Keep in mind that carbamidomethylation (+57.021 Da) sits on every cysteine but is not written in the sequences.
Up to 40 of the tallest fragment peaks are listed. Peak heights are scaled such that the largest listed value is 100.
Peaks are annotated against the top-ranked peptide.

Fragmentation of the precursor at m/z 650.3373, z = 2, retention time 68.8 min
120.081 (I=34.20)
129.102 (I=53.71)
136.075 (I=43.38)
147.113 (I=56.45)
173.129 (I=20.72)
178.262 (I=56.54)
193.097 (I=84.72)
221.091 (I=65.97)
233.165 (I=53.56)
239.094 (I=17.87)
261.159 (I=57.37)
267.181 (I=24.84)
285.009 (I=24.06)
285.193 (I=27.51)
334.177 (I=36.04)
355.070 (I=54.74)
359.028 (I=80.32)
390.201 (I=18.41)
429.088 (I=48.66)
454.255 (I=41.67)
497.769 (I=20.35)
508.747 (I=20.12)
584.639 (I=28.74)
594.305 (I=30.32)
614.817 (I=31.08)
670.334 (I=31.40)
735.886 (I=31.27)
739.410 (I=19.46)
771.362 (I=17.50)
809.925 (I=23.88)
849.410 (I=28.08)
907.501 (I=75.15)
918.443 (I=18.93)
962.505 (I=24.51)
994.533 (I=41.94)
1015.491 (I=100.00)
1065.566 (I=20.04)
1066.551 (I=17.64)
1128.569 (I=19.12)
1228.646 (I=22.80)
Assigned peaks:
imm(F): 120.081
y1-H2O: 129.102
imm(Y): 136.075
y1: 147.113
b2-H2O: 267.181
b2: 285.193
y6: 771.362
y7: 918.443
y8: 1015.491
b8: 1066.551
y9: 1128.569
Candidate: K[+43.0058]LPFWTSYSK (favoured) or [+43.0058]-KLPFWTSYSK (outside chance)

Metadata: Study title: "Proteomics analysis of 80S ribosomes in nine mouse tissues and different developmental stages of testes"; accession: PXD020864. In terms of species, the sample is from Mus musculus. Sample details: material: liver; time: adult; extract: 80S ribosome (monosome) proteins. Peptides were generated by digestion with trypsin. Instrument and fragmentation method: Orbitrap Fusion Lumos, HCD.